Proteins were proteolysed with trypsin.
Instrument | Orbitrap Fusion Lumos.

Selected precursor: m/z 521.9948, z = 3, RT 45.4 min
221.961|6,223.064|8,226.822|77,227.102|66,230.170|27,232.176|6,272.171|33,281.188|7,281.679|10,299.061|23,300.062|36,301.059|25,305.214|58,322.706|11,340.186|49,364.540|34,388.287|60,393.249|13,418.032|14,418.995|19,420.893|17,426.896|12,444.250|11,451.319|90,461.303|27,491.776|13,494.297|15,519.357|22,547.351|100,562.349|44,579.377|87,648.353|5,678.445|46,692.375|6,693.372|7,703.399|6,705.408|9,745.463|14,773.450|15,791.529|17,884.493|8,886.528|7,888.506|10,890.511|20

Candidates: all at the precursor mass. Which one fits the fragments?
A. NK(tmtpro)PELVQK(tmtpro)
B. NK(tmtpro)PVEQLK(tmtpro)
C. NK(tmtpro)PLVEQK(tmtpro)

Candidate A: NK(tmtpro)PELVQK(tmtpro). Matched b and y ions by option: 8 for A, 3 for B and 4 for C.

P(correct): 99%
Ion assignments: 451.319 y1, 579.377 y2, 678.445 y3, 791.529 y4, 547.351 b2, 322.706 b3^2, 773.450 b4, 886.528 b5, 562.349 y2-NH3, 281.679 y2-NH3^2, 519.357 a2, 340.186 int PEL, 305.214 intact tag